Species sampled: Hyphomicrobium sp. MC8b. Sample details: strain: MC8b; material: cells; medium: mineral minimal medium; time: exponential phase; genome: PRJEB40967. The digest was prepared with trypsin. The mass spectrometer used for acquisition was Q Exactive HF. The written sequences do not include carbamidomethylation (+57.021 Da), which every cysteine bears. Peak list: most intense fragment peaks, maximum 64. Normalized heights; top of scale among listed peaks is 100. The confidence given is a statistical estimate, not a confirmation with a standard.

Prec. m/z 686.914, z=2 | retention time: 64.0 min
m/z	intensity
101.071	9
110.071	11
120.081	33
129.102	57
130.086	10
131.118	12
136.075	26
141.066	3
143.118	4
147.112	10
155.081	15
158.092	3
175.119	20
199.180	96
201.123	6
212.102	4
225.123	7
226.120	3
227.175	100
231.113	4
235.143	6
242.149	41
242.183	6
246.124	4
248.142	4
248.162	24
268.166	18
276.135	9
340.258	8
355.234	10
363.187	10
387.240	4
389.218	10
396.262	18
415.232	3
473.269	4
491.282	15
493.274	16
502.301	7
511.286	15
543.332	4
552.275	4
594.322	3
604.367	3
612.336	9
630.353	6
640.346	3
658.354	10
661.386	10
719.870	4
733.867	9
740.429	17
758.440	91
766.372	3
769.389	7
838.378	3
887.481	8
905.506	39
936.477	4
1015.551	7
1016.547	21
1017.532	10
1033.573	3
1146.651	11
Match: ILIQFPGLKDTK (0.99)
Mods: none
Chemical formula: C65H109N15O17
Share of listed intensity explained: 77%
Backbone bonds with an ion: 10 of 11
From protein: Protein translocase subunit SecD (secD, N0B5R6)
Precursor neutral mass: 1371.813 Da
Fragment assignments:
Imm-Q	101.07
Imm-F	120.08
y1-H2O	129.10
y1-NH3	130.09
y1	147.11
internal-PG	155.08
a2	199.18
b2	227.18
internal-IQ	242.15
y2	248.16
internal-PGL	268.17
internal-QF	276.14
b3	340.26
internal-LIQ	355.23
y3	363.19
internal-IQF	389.22
internal-PGLK	396.26
internal-FPGL	415.23
y4-H2O	473.27
y4	491.28
internal-LIQF	502.30
internal-PGLKD	511.29
y5	604.37
internal-PGLKDT	612.34
y6	661.39
y7-H2O	740.43
y7	758.44
y8	905.51
y9-H2O	1015.55
y9-NH3	1016.55
y9	1033.57
y10	1146.65